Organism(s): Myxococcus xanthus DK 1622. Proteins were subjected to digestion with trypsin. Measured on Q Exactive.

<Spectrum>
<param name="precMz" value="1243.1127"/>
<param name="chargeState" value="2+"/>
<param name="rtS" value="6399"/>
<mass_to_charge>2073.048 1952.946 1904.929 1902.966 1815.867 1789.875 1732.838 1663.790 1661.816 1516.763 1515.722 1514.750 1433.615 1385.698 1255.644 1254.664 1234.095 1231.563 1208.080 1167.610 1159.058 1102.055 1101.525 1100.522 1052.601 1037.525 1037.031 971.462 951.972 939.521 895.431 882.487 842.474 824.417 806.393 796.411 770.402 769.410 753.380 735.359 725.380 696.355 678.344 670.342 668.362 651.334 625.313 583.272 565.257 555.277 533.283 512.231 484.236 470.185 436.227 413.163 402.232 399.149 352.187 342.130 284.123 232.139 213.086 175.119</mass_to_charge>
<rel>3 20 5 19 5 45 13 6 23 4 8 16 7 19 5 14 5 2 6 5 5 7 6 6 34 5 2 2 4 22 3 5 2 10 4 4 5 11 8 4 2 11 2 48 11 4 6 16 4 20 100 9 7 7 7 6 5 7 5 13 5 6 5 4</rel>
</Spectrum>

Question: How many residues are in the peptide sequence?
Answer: Peptide length = 24 residues.

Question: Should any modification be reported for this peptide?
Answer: Nope.

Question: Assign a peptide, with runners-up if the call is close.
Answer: APDEGLLGAFEMSDIGLVHPGFGR
Estimated confidence: firm
Lower-ranked matches: n/a

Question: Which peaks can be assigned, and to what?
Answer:
533.283 → y5
670.342 → y6
1789.875 → y17
1052.601 → y10
1661.816 → y15
939.521 → y9
555.277 → a6
1952.946 → b19
1902.966 → y18
1385.698 → y13
1514.750 → y14
583.272 → b6
1254.664 → y12
1732.838 → y16
342.130 → int(PDE)
696.355 → b7
769.410 → y7
668.362 → a7
824.417 → b9
512.231 → int(PDEGL)
753.380 → b8
436.227 → y4
399.149 → int(PDEG)
470.185 → b5
1433.615 → b14
1101.525 → b11 iso1
232.139 → y2
625.313 → int(PDEGLL)
1100.522 → b11
413.163 → b4
1159.058 → y22++
1234.095 → prec-H2O++
213.086 → int(PD)
1037.525 → y20++ iso1
1167.610 → y11
284.123 → b3
1815.867 → b18
882.487 → y8
951.972 → y18++
735.359 → b8-H2O
565.257 → b6-H2O
806.393 → b9-H2O
175.119 → y1
895.431 → y17++
2073.048 → y20
678.344 → b7-H2O
725.380 → a8
1231.563 → b12
1037.031 → y20++

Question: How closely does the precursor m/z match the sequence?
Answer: Compared with the calculated m/z (1243.1126), the error amounts to 0.0 ppm.